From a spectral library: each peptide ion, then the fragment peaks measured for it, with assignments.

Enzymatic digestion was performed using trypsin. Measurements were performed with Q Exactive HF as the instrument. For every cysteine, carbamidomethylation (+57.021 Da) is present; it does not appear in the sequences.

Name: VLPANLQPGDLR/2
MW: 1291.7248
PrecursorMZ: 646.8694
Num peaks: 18
120.080 158
129.102 140
131.094 117
169.097 224 PA internal
175.118 136 y1
185.164 376 a2
213.159 146 b2
218.627 254
283.139 454 PAN internal
288.203 999 y2
396.225 181 LPAN internal
489.974 137
518.346 188
557.301 940 y5
685.357 247 y6
983.522 170 y9
1027.552 155
1080.580 368 y10
ID confidence: 0.99

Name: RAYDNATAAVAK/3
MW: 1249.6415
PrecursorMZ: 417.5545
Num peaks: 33
121.079 96
127.087 110
129.102 999 y1-H2O
130.087 550 y1-NH3
133.661 93
136.076 330 immonium Y
143.118 137
145.097 179 AT-CO internal
147.113 572 y1
165.179 111
173.092 146 AT internal
175.119 213
215.139 148
217.592 140
218.150 543 y2
228.146 191 b2
239.824 98
242.150 195 AAV internal
244.128 225 ATA internal
260.198 281
288.201 97
305.029 102
317.218 235 y3
363.213 120 a3
388.256 237 y4
391.208 171 b3
395.941 102
459.290 292 y5
506.236 719 b4
560.339 165 y6
620.280 522 b5
663.321 181 a6
691.312 130 b6
ID confidence: 0.99